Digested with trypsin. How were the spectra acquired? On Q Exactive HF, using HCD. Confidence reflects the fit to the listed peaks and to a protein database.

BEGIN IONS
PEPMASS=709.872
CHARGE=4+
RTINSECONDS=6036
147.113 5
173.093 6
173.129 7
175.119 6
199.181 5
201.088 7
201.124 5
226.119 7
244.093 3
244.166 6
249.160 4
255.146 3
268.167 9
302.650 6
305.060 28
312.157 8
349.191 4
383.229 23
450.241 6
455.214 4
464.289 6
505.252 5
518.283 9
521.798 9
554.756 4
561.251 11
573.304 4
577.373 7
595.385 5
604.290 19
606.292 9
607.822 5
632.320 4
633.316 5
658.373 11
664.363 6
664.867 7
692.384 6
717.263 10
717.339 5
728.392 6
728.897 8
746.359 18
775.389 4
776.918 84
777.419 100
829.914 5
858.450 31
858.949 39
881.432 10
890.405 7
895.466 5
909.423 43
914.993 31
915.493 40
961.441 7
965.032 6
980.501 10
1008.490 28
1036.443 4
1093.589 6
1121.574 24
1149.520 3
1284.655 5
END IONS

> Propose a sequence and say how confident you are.
RFQAEGGYVLYPQIGDRLDLLC[Carbamidomethyl]PR
Probability correct: 99%
Other candidates: none

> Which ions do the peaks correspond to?
y(1) 175.119; y(5) 658.373; y(8)^2 521.798; y(10)^2 607.822; y(11)^2 664.363; y(12)^2 728.392; y(13)^2 776.918; y(13)^3 518.283; y(14)^2 858.450; y(15)^2 914.993; b(5) 632.320; b(7) 746.359; b(8) 909.423; b(8)^2 455.214; b(9) 1008.490; b(10) 1121.574; y(2)-NH3 255.146; a(8) 881.432; a(9) 980.501; internal EGG 244.093; y(11)^2 M+1 664.867; y(12)^2 M+1 728.897; y(13)^2 M+1 777.419; y(14)^2 M+1 858.949; y(15)^2 M+1 915.493

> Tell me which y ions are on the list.
y1, y5, y8, y10, y11, y12, y13, y14 and y15.

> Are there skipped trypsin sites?
2 skipped, after R1 and R17.